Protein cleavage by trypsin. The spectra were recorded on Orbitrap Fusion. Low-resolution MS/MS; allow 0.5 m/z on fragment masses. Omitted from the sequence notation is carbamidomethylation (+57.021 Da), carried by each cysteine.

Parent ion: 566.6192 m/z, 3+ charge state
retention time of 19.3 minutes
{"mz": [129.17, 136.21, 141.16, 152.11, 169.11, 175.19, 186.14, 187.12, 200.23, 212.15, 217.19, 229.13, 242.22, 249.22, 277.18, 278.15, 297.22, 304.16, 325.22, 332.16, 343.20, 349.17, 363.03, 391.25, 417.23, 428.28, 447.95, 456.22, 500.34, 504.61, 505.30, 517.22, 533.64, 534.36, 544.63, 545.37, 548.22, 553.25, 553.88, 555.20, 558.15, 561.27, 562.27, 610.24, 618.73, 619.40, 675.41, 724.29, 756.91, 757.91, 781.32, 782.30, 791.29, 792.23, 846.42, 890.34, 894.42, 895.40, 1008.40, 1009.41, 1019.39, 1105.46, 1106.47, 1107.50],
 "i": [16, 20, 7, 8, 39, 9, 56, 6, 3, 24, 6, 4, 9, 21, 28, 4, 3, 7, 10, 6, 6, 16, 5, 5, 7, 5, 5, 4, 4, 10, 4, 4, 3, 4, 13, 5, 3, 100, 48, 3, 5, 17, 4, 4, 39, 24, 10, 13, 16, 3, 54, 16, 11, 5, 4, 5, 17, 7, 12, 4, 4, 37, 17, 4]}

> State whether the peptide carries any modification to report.
The answer is no.

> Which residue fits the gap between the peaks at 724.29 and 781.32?
The gap is 57.03, which matches glycine (G), residue mass 57.02.

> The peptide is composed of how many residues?
Its length is 15 residues.

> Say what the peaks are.
136.21 = imm. Y, 152.11 = y2++, 175.19 = y1+ or b3++, 186.14 = b2+, 332.16 = b3-NH3+, 349.17 = b3+, 391.25 = y7++, 417.23 = y3+, 504.61 = y9++, 553.25 = y10++, 561.27 = y5+, 562.27 = y5+ 13C, 618.73 = y11++, 675.41 = y12++, 724.29 = y6+, 756.91 = y13++, 781.32 = y7+, 782.30 = y7+ 13C, 894.42 = y8+, 895.40 = y8+ 13C, 1008.40 = y9+, 1009.41 = y9+ 13C, 1105.46 = y10+, 1106.47 = y10+ 13C

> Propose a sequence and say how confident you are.
#1 GQYLMPNIGYGSNKR, firm

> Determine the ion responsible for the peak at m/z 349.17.
m/z 349.17 corresponds to b3+, i.e. the first 3 residues (GQY), charge 1+.